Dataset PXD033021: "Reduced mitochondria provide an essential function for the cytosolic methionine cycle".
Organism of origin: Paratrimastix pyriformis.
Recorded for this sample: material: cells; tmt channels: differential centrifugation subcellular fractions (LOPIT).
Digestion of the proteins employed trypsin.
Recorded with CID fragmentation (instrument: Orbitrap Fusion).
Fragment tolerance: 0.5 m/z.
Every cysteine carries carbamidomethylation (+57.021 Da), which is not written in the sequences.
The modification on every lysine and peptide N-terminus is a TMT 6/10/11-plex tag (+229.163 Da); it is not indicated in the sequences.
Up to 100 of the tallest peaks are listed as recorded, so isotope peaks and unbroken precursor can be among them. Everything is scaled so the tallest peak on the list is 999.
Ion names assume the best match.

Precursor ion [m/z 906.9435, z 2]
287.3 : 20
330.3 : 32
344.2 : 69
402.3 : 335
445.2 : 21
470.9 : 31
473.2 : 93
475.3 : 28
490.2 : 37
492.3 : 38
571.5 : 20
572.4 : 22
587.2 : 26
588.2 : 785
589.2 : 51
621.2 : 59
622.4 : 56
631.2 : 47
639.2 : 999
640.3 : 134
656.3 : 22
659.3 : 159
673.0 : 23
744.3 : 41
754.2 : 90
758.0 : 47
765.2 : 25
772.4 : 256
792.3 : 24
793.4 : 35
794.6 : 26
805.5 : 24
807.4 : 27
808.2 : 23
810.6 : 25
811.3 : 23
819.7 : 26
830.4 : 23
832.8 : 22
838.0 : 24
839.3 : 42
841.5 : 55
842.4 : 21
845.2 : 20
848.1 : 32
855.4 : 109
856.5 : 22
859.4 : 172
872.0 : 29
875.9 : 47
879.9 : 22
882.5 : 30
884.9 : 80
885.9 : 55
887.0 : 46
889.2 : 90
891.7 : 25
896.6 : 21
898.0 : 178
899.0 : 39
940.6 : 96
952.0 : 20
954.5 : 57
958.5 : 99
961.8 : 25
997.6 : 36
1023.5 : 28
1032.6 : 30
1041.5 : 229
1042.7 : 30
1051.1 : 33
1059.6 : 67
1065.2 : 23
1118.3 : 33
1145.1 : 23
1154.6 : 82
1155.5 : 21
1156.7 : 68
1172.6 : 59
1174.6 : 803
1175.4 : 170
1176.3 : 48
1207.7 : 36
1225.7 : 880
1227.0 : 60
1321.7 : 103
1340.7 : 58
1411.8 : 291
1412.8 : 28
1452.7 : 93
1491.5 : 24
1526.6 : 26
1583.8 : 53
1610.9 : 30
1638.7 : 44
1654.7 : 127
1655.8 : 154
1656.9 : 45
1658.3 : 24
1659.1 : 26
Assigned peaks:
b1	287.3
y2-17	344.2
b2	402.3
a3	445.2
b3	473.2
y3-17	475.3
y3	492.3
b4	588.2
b4 iso1	589.2
y4	639.2
y4 iso1	640.3
b5	659.3
y5	754.2
b6	772.4
b7-18	841.5
b7-18 iso1	842.4
y6	855.4
y6 iso1	856.5
b7	859.4
parent-18^2+	898.0
b8-18	940.6
y7	954.5
b8	958.5
y8-18	1023.5
y8	1041.5
b9	1059.6
y9	1154.6
y9 iso1	1155.5
b10-18	1156.7
b10	1174.6
y10-18	1207.7
y10	1225.7
b11	1321.7
y11	1340.7
y12	1411.8
y12 iso1	1412.8
b12	1452.7
y13	1526.6
b13	1638.7
Interpretation: GDADALSVTDFMWR
Probability: 99%
Modifications: only the fixed ones
Molecular formula: C77[13C]4H122N19[15N]O25S
Theoretical neutral mass: 1811.8715 Da
Precursor mass error: +0.5 ppm
Share of listed intensity explained: 73%
Bonds covered: 13 of 13
Protein: Choice-of-anchor D domain (PAPYR_2452, A0ABQ8URC5)
Species: Paratrimastix pyriformis
Measured neutral mass: 1811.872 Da
Residues the ladder does not order: none